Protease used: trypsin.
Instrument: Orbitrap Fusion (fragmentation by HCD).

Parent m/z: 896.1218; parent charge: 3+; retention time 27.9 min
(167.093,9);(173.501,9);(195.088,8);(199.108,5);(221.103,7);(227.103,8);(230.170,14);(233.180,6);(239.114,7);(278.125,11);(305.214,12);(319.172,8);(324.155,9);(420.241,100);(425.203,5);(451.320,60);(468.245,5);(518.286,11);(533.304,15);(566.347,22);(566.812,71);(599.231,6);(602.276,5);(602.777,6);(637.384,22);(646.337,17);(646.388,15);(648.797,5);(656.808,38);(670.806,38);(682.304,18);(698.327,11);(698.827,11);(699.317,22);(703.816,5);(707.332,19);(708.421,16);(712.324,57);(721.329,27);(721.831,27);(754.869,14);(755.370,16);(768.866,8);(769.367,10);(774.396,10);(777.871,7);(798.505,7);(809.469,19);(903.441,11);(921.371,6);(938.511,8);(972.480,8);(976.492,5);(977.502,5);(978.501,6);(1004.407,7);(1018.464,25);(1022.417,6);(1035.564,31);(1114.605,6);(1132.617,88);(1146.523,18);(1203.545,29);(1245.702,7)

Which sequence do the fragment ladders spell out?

The precursor's neutral mass is 2685.344 Da, given m/z 896.1218 and charge 3+.

The y-ion series, read from the C-terminus, with a start of 19.018 (water plus a proton):
y1 451.320: +432.302 = K(+304.21)
y2 566.347: +115.027 = D
y3 637.384: +71.037 = A
y4 708.421: +71.037 = A
y5 809.469: +101.048 = T
y6 938.511: +129.042 = E
y7 1035.564: +97.053 = P
y8 1132.617: +97.053 = P
y9 1245.702: +113.085 = L/I
MH+ minus the last y ion: 1440.65 = a stretch that the mass alone does not identify

Series: b; read from: N-terminus; start: a proton (1.007):
b1 420.241: +419.234 = D with the terminal +304.21
b3 646.337: +226.096 = possibly E + P (order not shown)
b4 774.396: +128.059 = Q
b5 903.441: +129.045 = E
b6 1018.464: +115.023 = D
b7 1146.523: +128.059 = Q
b8 1203.545: +57.022 = G

Between the cleavages of b 1203.545 and y 1245.702, by the precursor mass: 238.11 = possibly H + T (order not shown)

What the steps support is [TMTpro]-D<226.096>QEDQG<238.11>LPPETAADK[TMTpro]; they leave the rest open. I and L are not distinguished.

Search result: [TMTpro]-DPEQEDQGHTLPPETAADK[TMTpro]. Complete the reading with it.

226.096: PE, 226.095 by calculation
238.11: HT, 238.107 by calculation
Its calculated mass is 2685.338 Da, and the precursor gives 2685.344.

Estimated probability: 99%
Peak identities: b1 (420.241), y8 (1132.617), y8²⁺ (566.812), y1 (451.320), b10-H2O²⁺ (712.324), b9²⁺ (670.806), y7 (1035.564), b8 (1203.545), b10²⁺ M+1 (721.831), b10²⁺ (721.329), b6 (1018.464), y2 (566.347), y3 (637.384), y5 (809.469), b7 (1146.523), b3 (646.337), y4 (708.421), cleaved tag (305.214), y7²⁺ (518.286), b5 (903.441), b4 (774.396), b11-H2O²⁺ M+1 (769.367), internal-GH-CO (167.093), internal-PPE (324.155), b11-H2O²⁺ (768.866), y6 (938.511), internal-PE (227.103), internal-GH (195.088), b11²⁺ (777.871), internal-HT (239.114), y9 (1245.702), internal-HT-H2O (221.103), y8-H2O (1114.605), internal-PEQED (599.231), internal-PE-CO (199.108), internal-PPET (425.203)